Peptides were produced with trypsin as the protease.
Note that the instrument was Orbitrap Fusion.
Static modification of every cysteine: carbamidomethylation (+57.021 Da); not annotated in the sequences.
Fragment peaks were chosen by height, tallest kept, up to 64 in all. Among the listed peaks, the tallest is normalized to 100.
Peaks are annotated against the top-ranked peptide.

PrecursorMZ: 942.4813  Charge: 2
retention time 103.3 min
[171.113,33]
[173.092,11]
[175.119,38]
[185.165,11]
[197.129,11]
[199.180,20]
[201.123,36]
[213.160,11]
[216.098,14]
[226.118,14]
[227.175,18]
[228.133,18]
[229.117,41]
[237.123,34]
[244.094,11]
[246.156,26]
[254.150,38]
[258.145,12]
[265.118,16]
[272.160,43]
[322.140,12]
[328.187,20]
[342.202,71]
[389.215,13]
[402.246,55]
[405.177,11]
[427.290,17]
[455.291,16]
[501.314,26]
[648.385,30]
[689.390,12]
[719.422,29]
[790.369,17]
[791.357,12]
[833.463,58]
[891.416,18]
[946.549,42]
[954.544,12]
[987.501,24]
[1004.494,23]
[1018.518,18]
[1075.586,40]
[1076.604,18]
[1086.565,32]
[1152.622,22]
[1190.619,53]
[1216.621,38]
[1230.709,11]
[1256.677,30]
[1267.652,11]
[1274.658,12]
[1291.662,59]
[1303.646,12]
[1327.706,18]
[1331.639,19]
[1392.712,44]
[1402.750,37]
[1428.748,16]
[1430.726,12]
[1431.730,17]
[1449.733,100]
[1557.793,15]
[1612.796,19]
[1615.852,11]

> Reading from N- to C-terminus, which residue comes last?
Arginine, written R.

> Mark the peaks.
ion	m/z
y_14	1449.733
y_12	1291.662
y_8	833.463
y_4	402.246
y_11	1190.619
y_13	1392.712
b_3	272.160
y_9	946.549
y_10	1075.586
y_1	175.119
b_3-H2O	254.150
internal TY-CO	237.123
b_2	171.113
y_6	648.385
y_7	719.422
y_2	246.156
y_5	501.314
y_15	1612.796
internal LN	228.133
y_14-H2O	1431.730
internal TY	265.118
internal TYG	322.140
b_8-H2O	791.357
internal AT	173.092

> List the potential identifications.
  VATYGTTDELNAFVGVAR | 99%
Probable second peptide in the scan: LLDIVDPTPQTVDALM[Oxidation]K (2+), giving b_2 227.175, b_3 342.202, y_9 1018.518, y_11 1216.621, y_13 1430.726